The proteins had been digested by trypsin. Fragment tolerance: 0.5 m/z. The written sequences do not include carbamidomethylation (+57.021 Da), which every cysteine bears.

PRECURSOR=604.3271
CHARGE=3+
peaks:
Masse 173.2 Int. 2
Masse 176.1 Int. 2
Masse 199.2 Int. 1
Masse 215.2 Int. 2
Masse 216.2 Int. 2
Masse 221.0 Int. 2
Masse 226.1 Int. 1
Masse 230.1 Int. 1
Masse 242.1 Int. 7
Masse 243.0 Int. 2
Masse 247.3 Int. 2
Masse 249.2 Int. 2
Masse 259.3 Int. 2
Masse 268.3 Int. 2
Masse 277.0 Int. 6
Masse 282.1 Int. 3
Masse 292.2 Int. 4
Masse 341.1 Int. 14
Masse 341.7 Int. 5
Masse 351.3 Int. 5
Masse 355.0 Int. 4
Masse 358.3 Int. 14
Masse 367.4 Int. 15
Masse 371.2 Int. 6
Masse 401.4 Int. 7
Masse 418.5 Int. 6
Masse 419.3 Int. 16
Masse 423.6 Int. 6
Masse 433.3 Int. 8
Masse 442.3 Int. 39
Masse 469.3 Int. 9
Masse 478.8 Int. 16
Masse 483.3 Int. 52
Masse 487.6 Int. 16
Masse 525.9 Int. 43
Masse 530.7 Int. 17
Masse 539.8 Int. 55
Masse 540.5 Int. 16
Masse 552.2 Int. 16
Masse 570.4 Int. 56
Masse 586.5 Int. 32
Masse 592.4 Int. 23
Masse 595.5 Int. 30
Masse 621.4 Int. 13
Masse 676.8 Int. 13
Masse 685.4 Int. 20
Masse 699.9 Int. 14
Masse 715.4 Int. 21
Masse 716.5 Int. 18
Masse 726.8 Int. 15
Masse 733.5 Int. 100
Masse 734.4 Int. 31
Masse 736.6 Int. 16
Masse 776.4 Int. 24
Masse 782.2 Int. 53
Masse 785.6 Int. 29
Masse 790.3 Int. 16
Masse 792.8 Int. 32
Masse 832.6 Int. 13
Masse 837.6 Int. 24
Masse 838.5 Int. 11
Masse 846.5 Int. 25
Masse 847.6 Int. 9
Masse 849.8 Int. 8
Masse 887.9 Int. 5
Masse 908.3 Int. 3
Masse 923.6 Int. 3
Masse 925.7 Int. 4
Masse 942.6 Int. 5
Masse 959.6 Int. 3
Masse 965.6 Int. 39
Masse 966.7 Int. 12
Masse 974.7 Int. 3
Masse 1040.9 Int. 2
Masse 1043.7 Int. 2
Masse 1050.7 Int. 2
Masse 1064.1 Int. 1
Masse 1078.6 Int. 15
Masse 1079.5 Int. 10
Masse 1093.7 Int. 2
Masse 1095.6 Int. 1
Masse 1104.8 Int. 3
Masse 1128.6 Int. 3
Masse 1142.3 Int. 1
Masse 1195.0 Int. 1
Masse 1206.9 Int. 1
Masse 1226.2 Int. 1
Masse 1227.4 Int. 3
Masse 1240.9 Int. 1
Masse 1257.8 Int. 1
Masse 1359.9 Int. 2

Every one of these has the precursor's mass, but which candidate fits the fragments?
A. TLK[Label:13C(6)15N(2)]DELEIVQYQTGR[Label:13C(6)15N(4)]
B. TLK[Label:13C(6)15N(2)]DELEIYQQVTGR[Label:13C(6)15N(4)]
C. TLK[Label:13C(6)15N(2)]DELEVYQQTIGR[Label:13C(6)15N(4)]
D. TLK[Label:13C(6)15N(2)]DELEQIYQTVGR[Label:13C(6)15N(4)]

TLK[Label:13C(6)15N(2)]DELEQIYQTVGR[Label:13C(6)15N(4)], option D. The b and y ions that match come to 12 for A, 16 for B, 14 for C and 25 for D.

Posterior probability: 0.99
Ion assignments: b2 (215.2) | y2 (242.1) | y3 (341.1) | b3 (351.3) | b6²⁺ (355.0) | y6²⁺ (367.4) | b7²⁺ (419.3) | y4 (442.3) | y8-H2O²⁺ (478.8) | b8²⁺ (483.3) | b9²⁺ (539.8) | y9²⁺ or y5-H2O (552.2) | y5 (570.4) | b5 (595.5) | b10²⁺ (621.4) | b11²⁺ (685.4) | y6-H2O (715.4) | y6 (733.5) | y6 isotope (734.4) | b13²⁺ (785.6) | b7 (837.6) | b7 isotope (838.5) | y7 (846.5) | y7 isotope (847.6) | b8 (965.6) | b8 isotope (966.7) | y8 (974.7) | b9 (1078.6) | b9 isotope (1079.5)